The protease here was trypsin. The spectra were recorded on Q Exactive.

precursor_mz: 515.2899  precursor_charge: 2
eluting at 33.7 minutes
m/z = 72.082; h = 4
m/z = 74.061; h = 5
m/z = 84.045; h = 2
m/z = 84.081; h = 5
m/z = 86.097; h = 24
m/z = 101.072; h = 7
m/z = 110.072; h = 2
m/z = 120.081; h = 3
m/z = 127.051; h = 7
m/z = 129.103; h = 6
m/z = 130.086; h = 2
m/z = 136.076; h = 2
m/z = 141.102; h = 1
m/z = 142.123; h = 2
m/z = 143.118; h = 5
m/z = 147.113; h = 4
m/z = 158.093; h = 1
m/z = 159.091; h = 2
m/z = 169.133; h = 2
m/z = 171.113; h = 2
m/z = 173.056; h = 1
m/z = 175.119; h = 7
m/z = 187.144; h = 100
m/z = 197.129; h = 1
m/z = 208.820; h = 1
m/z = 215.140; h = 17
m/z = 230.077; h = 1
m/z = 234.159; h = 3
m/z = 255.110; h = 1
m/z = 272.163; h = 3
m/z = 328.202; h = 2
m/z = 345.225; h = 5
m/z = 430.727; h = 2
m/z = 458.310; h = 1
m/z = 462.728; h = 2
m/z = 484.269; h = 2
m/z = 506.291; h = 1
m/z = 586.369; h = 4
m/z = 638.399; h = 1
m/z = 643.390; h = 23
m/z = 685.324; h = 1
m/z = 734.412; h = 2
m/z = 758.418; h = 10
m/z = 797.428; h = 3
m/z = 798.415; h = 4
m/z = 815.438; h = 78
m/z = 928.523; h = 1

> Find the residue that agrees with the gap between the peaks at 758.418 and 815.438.
The match is glycine (G): gap 57.020, residue mass 57.021.

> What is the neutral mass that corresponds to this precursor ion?
Using (m/z − 1.00728) × 2, the mass is 1028.565 Da.

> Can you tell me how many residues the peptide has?
It has 11 residues.

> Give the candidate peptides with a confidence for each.
1) TLGN[Deamidated]GAGIGLR, probability 0.99

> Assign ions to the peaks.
{"175.119": "y1", "345.225": "y3", "458.310": "y4", "586.369": "y6", "643.390": "y7", "758.418": "y8", "815.438": "y9", "928.523": "y10", "215.140": "b2", "272.163": "b3", "158.093": "y1-NH3", "328.202": "y3-NH3", "798.415": "y9-NH3", "197.129": "b2-H2O", "74.061": "a1", "187.144": "a2", "143.118": "int. LG-CO", "171.113": "int. LG", "173.056": "int. GN[Deamidated]", "230.077": "int. GN[Deamidated]G", "86.097": "L/I immonium"}

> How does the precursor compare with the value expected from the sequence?
We calculate m/z 515.2880, so the error is +3.7 ppm.

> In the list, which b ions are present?
b2 and b3.

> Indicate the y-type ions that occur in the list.
y1, y3, y4, y6, y7, y8, y9 and y10.